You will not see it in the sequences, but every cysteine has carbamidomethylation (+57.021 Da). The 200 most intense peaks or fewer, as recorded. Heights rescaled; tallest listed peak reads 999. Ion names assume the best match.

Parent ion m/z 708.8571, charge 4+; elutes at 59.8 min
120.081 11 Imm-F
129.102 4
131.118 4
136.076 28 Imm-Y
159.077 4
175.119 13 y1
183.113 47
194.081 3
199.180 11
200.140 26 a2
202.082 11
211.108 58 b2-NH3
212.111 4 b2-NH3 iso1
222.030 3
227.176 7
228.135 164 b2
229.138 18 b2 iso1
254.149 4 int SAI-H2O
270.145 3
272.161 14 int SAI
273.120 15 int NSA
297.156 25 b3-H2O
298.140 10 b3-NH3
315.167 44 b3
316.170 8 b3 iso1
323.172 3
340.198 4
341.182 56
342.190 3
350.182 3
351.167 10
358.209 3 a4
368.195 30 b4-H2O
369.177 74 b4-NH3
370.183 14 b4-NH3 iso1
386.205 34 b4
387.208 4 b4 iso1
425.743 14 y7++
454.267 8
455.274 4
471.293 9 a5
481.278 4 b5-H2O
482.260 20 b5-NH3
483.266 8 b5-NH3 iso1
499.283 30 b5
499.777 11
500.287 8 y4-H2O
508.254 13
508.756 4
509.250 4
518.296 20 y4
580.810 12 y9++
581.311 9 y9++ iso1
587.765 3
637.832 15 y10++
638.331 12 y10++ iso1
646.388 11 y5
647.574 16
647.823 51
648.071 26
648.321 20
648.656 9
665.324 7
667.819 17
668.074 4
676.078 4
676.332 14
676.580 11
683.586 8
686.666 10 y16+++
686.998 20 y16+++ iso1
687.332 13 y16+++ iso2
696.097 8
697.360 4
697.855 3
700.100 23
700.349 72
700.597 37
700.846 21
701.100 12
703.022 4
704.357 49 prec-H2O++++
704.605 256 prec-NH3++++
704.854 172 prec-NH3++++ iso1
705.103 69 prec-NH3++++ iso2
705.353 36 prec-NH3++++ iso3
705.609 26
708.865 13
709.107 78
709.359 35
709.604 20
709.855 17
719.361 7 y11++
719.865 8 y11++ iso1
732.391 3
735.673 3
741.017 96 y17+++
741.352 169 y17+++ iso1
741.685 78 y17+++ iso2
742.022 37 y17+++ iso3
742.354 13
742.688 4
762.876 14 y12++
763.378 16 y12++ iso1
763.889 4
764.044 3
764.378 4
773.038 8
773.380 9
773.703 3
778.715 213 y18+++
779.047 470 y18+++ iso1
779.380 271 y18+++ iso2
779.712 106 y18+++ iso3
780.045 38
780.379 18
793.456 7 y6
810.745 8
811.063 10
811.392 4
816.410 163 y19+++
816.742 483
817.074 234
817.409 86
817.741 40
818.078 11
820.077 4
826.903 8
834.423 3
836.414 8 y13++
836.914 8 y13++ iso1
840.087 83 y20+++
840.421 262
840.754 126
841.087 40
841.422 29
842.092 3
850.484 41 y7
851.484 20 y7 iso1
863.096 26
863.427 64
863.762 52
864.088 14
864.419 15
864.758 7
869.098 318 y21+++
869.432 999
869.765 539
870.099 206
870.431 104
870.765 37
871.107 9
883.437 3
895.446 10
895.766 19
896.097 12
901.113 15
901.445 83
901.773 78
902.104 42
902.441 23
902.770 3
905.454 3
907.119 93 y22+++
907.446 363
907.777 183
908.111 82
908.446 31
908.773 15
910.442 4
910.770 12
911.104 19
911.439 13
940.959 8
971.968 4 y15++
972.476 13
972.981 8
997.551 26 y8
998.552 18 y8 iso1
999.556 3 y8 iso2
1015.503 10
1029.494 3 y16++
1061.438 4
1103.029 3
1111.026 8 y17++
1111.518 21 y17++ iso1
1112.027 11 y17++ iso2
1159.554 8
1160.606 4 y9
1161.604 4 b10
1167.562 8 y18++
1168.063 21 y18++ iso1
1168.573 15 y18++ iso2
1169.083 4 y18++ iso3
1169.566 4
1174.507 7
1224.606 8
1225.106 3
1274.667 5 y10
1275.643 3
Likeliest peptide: LNSAIIYDRDFSYNYFGFKTLER (prob. 99%)
Mods: none | Formula: C132H190N32O38 | Theoretical neutral mass: 2831.3919 Da | Error: +2.6 ppm | Share of listed intensity explained: 41% | Source protein: Ribonucleoside-diphosphate reductase large subunit (RRM1, P23921) | Observed mass: 2831.399 Da | Residues whose order the peaks leave open: R9-D10, T20-E22

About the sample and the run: Origin (species): Homo sapiens. Digestion was done with trypsin. Fragmented using HCD.